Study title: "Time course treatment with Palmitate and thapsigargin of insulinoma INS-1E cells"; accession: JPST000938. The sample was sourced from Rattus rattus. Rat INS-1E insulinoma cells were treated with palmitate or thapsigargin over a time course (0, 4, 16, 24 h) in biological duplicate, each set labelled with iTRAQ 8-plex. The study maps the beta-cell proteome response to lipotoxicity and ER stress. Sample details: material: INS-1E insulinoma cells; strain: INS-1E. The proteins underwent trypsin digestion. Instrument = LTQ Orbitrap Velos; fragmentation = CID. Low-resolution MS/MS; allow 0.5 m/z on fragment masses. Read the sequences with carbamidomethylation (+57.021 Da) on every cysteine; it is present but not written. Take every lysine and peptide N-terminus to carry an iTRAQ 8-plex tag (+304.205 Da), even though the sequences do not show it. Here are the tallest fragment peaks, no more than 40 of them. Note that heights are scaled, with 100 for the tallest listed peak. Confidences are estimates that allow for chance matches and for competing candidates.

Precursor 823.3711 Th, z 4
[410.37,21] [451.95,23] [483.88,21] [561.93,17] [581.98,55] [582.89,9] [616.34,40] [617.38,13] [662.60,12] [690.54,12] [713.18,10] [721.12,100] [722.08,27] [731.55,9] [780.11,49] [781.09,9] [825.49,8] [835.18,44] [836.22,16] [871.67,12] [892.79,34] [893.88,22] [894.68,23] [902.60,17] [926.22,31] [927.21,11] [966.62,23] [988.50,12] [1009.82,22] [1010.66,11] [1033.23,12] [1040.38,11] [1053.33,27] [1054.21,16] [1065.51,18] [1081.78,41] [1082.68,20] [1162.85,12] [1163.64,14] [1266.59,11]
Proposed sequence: RSAAEM[+15.9949]YGSSFDLDYDFQRDYYDR (prob. 0.99)
Modifications: oxidation on M6 | Error: -0.4 ppm | Intensity explained: 44% | Bond coverage: 11 of 23 | Protein match: Heterogeneous nuclear ribonucleoprotein C (Hnrnpc, G3V9R8) | Precursor neutral mass: 3289.455 Da
Annotation: b5++ at 410.37 | b6++ at 483.88 | y8++ at 581.98 | y4 at 616.34 | y4 isotope at 617.38 | b4 at 690.54 | y5 at 731.55 | y12++ at 835.18 | y13++ or b20+++ at 892.79 | b14++ at 926.22 | b6 at 966.62 | y15++ at 1009.82 | y16++ at 1053.33 | y17++ at 1081.78